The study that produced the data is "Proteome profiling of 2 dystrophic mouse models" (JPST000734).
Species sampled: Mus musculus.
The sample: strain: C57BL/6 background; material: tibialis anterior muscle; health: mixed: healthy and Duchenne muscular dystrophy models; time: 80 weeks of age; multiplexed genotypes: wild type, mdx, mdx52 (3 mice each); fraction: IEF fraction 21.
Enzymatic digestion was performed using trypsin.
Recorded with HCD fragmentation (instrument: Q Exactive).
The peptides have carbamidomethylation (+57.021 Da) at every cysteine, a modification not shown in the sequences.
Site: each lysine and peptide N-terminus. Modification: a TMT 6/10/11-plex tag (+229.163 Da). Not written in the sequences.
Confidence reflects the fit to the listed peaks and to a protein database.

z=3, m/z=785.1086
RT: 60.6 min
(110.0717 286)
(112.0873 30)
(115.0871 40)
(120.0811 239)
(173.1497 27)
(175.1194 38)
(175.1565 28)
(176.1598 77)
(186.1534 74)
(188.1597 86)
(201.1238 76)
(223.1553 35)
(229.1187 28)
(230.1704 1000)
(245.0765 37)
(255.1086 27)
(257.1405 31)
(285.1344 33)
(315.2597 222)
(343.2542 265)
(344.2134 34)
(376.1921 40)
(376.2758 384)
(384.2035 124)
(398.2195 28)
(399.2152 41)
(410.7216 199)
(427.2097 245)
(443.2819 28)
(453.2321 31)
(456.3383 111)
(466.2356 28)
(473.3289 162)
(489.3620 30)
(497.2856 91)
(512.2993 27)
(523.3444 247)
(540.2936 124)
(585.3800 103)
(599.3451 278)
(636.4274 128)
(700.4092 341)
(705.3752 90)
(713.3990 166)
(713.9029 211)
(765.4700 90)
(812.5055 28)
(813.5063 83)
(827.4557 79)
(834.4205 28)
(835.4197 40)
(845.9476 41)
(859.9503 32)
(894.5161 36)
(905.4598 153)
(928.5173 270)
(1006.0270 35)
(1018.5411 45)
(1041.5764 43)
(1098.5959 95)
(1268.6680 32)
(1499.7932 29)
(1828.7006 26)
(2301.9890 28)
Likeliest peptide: ILEDLDLDRFEELFK, probability 99%
Formula: C103[13C]8H175N21[15N]2O32 | Monoisotopic mass: 2352.2983 Da | Precursor error: +2.4 ppm | Protein: Formin-like protein 3 (Fmnl3, Q6ZPF4) | Protein's organism: Mus musculus | Precursor neutral mass: 2352.304 Da | Order taken from the database: L5-D6, L7-D8
Peak annotations: 230.17 is intact tag | 376.28 is y1 | 700.41 is b4 | 599.35 is y7++ | 928.52 is b6 | 343.25 is b1 | 523.34 is y2 | 120.08 is immonium F | 315.26 is a1 | 713.90 is y9++ iso1 | 713.40 is y9++ | 636.43 is y3 | 456.34 is b2 | 585.38 is b3 | 765.47 is y4 | 827.46 is y11++ | 201.12 is internal DL-CO | 1041.58 is y6 | 245.08 is internal ED | 894.52 is y5 | 1006.03 is y14++ | 112.09 is immonium R-NH3 | 229.12 is internal DL